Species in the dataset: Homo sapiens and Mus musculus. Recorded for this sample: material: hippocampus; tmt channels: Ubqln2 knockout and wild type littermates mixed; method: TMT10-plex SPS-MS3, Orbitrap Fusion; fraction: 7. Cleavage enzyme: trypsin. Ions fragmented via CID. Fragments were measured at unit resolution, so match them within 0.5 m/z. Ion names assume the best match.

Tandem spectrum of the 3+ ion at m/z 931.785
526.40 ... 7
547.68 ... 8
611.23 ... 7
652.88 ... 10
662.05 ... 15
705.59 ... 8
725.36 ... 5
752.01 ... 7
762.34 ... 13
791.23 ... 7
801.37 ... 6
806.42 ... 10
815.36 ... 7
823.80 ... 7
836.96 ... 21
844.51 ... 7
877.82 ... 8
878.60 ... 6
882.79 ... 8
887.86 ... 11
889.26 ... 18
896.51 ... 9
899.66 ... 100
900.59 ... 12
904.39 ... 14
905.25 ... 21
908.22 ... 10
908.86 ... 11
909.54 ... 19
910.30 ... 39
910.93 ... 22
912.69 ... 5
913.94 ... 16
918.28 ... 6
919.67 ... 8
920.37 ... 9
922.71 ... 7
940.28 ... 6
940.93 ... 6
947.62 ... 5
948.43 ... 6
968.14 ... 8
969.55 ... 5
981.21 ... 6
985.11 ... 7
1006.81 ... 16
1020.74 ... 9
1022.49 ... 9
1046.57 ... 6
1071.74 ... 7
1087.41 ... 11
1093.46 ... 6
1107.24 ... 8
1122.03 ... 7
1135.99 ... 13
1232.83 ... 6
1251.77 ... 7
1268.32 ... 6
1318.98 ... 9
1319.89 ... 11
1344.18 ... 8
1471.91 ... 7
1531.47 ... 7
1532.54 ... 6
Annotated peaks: 806.42 = y5; 919.67 = y6 +L; 1020.74 = y7 +T; 908.86 = y14²⁺; 1046.57 = y16²⁺ +EM(+15.99); 1093.46 = b5; 547.68 = b5²⁺; 836.96 = b10²⁺; 887.86 = b11²⁺ +T; 1087.41 = b15²⁺; 899.66 = y14-H2O²⁺
Best candidate: (+229.16)-K(+229.16)DEM(+15.99)DDDAMFTTLGEEDK(+229.16), 90% or (+229.16)-K(+229.16)DEMDDDAM(+15.99)FTTLGEEDK(+229.16), 5%
Too few site-determining ions to place the modification firmly.
Mods: a TMT 6/10/11-plex tag on the N-terminus, a TMT 6/10/11-plex tag on K1, oxidation on M4 and a TMT 6/10/11-plex tag on K18; Molecular formula: C109[13C]12H192N23[15N]3O44S2; Protein: HEAT repeat-containing protein 5B (Heatr5b, Q8C547); Taxon: Mus musculus; Neutral mass: 2792.333 Da